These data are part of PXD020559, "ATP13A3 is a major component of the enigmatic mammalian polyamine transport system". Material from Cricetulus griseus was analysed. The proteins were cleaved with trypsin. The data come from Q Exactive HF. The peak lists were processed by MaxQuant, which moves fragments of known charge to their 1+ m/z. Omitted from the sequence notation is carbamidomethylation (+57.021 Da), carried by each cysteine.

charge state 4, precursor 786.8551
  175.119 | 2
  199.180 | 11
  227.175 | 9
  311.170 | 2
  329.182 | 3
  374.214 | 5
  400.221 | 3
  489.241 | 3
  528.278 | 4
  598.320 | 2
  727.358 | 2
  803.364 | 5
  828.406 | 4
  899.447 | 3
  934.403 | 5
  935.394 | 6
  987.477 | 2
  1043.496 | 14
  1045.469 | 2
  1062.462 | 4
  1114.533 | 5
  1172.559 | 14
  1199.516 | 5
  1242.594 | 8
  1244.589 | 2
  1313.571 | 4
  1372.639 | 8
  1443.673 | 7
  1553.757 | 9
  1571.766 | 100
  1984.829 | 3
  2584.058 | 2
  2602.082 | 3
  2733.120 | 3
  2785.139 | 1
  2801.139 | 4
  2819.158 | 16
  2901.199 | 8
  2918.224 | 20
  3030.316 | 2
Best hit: LLVSMCQGNRDENQSVNHQMAQDDAQR
Reliability: 90%
Could also be: none in contention
Modifications: only the fixed ones
Cleavages seen: 10 of 26
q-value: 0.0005
Source protein: Annexin (Anxa7, A0A8C2M2V3)
Location: 297-323
Protein's organism: Cricetulus griseus
Observed mass: 3143.391 Da
Order not fixed by the main ion series: S4-V16, A21-D23, A25-Q26
Marked peaks: 175.119 y1+, 199.180 a2+, 227.175 b2+, 374.214 y3+, 489.241 y4+, 803.364 y7+, 934.403 y8+, 1062.462 y9+, 1199.516 y10+, 1313.571 y11+, 2584.058 y22-NH3+, 2801.139 y24-H2O+, 2819.158 y24+, 2901.199 y25-NH3+, 2918.224 y25+